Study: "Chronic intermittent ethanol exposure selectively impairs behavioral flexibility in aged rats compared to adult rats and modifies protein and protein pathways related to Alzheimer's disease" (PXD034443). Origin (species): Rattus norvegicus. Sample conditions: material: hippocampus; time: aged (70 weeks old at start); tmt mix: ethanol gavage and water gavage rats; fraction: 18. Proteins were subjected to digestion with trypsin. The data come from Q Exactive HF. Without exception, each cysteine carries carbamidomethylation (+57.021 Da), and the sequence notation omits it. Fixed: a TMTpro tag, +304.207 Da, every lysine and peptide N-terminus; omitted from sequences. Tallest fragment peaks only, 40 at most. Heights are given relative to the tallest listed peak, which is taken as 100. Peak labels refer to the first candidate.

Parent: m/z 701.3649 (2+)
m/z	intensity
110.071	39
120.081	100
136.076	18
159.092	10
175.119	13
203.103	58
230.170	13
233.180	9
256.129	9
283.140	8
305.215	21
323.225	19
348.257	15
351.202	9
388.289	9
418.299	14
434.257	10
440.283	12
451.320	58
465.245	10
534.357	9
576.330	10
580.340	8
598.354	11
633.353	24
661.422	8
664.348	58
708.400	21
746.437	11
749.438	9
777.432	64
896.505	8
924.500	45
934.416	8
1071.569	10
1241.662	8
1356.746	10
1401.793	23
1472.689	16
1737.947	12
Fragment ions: 203.103 [y2], 434.257 [b1], 664.348 [b3], 777.432 [b4], 924.500 [b5], 1071.569 [b6], 749.438 [a4], 896.505 [a5], 120.081 [immonium F], 305.215 [cleaved tag]
Best hit: ETEIFFQPS, probability 99%
Modified residues: only the fixed ones
Chemical formula: C59[13C]7H97N11[15N]2O20
Monoisotopic mass: 1400.7148 Da
Error: +0.3 ppm
Backbone bonds with an ion: 6 of 8
Measured neutral mass: 1400.715 Da
Stretches of unproven order: T2-E3, P8-S9